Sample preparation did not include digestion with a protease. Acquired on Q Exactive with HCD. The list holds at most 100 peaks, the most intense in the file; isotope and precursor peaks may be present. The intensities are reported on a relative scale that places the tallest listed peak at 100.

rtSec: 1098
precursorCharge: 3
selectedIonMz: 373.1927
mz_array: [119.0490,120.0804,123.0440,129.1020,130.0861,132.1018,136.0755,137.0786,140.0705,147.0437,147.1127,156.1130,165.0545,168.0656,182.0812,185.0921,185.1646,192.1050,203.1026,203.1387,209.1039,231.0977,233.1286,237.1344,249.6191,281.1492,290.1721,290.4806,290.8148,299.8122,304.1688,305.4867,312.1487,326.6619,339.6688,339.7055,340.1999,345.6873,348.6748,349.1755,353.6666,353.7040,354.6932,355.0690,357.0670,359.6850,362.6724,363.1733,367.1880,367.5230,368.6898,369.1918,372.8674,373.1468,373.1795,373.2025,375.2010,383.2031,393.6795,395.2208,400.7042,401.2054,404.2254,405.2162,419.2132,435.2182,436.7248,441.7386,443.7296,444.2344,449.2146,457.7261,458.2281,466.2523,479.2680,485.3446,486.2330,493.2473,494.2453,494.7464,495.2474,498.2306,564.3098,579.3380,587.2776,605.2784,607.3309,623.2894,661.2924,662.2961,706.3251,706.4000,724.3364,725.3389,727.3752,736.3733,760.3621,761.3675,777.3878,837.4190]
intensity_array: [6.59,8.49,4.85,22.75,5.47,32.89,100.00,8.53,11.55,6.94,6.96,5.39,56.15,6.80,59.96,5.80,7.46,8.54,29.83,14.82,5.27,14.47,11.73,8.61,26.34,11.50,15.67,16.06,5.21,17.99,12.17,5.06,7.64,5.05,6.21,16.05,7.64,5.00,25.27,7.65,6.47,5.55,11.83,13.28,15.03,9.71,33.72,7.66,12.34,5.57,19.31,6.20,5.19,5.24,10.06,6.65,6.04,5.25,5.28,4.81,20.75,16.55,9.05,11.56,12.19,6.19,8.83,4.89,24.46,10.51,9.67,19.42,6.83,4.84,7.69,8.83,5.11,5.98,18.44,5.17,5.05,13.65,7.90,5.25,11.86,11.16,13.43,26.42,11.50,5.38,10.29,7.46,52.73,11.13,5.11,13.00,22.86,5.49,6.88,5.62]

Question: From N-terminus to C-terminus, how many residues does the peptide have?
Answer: The peptide is 9 residues long.

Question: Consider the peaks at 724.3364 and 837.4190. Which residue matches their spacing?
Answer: Gap: 113.0826 | Match: leucine or isoleucine (L/I) | Residue mass: 113.0841

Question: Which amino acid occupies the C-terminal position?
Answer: Residue: tyrosine (Y).

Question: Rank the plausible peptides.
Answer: TEAERHLVY
Probability: 99%

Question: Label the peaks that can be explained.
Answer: [(136.0755, "imm Y"), (137.0786, "imm Y isotope"), (182.0812, "y1"), (203.1026, "a2"), (231.0977, "b2"), (281.1492, "y2"), (353.6666, "b6-H2O 2+"), (362.6724, "b6 2+"), (363.1733, "b6 2+ isotope"), (367.1880, "parent-H2O 3+"), (367.5230, "parent-H2O 3+ isotope"), (419.2132, "b7 2+"), (486.2330, "int. EAER"), (494.2453, "int. AERH"), (495.2474, "int. AERH isotope"), (587.2776, "b5"), (706.3251, "b6-H2O"), (724.3364, "b6"), (725.3389, "b6 isotope"), (837.4190, "b7")]